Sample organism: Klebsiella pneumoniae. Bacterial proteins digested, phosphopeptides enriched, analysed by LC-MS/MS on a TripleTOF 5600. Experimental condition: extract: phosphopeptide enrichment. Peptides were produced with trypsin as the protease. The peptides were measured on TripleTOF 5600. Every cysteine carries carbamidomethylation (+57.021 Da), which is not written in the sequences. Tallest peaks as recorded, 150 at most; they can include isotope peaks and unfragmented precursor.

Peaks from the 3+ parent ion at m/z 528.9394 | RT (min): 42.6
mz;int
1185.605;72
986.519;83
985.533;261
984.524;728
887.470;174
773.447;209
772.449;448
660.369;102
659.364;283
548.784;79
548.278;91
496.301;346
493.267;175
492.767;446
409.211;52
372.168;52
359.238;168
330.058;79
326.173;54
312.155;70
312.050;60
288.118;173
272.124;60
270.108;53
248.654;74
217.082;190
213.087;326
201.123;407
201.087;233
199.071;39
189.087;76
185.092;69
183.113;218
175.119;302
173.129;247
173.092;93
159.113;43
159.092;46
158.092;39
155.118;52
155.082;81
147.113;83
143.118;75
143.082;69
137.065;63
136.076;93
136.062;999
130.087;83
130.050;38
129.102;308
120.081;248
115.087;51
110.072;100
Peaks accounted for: y1 = 175.12 | y3 = 359.24 | y4 = 496.30 | y4(2+) = 248.65 | y5 = 659.36 | y6 = 772.45 | y7 = 887.47 | y8 = 984.52 | y8(2+) = 492.77 | b2 = 201.12 | y1-17 = 158.09 | y9-18(2+) = 548.28 | b2-18 = 183.11 | b3-18 = 312.16 | a2 = 173.13 | int AA-28 = 115.09 | int AA = 143.08 | int EA-28 = 173.09 | int PD-28 = 185.09 | int SE-28 = 189.09 | int SE-18 = 199.07 | int EA = 201.09 | int PD = 213.09 | int SE = 217.08 | int SEA-18 = 270.11 | int EAA = 272.12 | int SEA = 288.12 | int PDI = 326.17 | int YHA = 372.17 | imm H = 110.07 | imm Y = 136.08 | y8(2+) isotope = 493.27 | y9-18(2+) isotope = 548.78 | y5 isotope = 660.37 | y6 isotope = 773.45 | y8 isotope = 985.53
Peptide call: LSEAAEPDIYHAIR 99%
Formula: C70H109N19O23; Theoretical neutral mass: 1583.7944 Da; Share of listed intensity explained: 73%; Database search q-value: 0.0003; Residues the ladder does not order: L1-S2, E3-E6, A12-I13